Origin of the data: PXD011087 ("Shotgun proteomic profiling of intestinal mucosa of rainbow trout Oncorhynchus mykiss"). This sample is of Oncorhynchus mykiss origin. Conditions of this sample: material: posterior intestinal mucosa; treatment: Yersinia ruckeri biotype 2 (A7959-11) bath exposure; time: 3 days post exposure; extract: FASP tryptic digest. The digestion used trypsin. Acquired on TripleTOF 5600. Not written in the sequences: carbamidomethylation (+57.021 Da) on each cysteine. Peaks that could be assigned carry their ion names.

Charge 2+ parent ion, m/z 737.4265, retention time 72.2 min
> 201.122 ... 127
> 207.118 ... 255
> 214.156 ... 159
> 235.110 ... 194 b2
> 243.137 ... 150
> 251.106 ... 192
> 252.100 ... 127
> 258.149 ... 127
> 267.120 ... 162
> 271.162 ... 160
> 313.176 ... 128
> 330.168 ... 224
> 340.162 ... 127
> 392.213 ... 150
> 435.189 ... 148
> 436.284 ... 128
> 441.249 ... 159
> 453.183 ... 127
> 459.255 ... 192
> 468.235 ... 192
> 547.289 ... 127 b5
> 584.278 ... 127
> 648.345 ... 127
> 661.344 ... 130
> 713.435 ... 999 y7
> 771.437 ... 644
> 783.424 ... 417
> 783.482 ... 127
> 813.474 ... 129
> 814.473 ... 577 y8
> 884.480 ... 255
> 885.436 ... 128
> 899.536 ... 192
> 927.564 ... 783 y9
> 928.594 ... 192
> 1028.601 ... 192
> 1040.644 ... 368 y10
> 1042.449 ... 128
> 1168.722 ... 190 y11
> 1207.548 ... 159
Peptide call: YAAQLLTPASLLGR
Conf.: 90%
Modified residues: none
Chemical formula: C67H112N18O19
Calculated mass: 1472.8351 Da
Bonds covered: 6 of 13
Order not fixed by the main ion series: Y1-A2, P8-R14